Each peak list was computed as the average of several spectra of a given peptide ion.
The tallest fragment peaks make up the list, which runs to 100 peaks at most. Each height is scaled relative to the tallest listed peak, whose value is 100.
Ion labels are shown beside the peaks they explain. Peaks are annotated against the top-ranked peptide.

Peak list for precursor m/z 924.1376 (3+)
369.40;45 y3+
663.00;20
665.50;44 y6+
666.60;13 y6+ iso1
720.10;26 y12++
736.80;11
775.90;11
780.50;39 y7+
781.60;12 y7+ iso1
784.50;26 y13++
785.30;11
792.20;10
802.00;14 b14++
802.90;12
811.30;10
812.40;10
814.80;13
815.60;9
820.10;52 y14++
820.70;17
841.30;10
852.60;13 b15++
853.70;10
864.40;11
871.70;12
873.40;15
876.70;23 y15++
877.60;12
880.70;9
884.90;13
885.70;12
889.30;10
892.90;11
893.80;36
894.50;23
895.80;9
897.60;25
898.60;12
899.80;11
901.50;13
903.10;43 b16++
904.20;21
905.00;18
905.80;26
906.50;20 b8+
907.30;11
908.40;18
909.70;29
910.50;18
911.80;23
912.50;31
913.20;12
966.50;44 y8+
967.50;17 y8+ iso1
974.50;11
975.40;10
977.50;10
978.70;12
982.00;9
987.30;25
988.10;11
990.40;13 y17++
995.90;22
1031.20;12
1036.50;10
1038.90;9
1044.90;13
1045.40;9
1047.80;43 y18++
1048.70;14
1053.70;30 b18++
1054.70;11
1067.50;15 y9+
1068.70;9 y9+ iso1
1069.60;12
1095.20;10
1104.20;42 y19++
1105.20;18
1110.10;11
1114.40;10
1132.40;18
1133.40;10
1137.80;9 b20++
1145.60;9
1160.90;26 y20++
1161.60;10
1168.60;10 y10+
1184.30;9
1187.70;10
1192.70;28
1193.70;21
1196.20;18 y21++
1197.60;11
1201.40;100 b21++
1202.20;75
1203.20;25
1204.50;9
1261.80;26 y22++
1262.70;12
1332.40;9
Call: TFMALLDNLLAENRTTWDPAQPPR [99%]
Mods: none
Chemical formula: C123H192N34O37S
Calculated mass: 2769.3908 Da
Bond coverage: 18 of 23
From protein: Cytochrome P450 2D1 (Cyp2d1, P10633)
Protein positions: 249-272
Species: Rattus norvegicus

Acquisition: Biological source: Rattus norvegicus. Fragmentation mode: CID. Expect fragment mass errors of up to 0.5 m/z.